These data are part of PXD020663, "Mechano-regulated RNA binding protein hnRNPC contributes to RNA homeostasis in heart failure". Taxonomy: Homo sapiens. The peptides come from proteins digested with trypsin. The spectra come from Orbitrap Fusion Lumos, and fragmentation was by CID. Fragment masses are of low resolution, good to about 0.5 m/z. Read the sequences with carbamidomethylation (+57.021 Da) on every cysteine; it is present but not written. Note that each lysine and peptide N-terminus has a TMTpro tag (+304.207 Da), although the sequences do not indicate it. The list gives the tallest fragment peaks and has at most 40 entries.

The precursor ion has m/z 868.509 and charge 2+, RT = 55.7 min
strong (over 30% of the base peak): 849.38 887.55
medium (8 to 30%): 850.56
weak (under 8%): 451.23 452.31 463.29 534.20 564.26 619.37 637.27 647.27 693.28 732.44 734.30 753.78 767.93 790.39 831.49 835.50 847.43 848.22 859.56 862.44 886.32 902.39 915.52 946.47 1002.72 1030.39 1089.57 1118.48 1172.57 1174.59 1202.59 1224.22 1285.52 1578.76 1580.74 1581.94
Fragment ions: 451.23 [y1] | 452.31 [y1 13C] | 463.29 [b2] | 534.20 [b3] | 564.26 [y2] | 647.27 [b4] | 693.28 [y3] | 734.30 [b5] | 790.39 [y4] | 831.49 [b6-H2O] | 849.38 [b6] | 850.56 [b6 13C] | 859.56 [precursor-H2O++] | 887.55 [y5] | 946.47 [b7] | 1089.57 [y7] | 1172.57 [b9] | 1285.52 [b10]
Proposed peptides:
1) GTAISDPPELK: high, 99%
Molecular formula: C65[13C]14H132N14[15N]4O24; Monoisotopic mass: 1735.0013 Da; Matched intensity: 86%; Bond coverage: 9 of 10; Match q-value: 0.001; Organism: Homo sapiens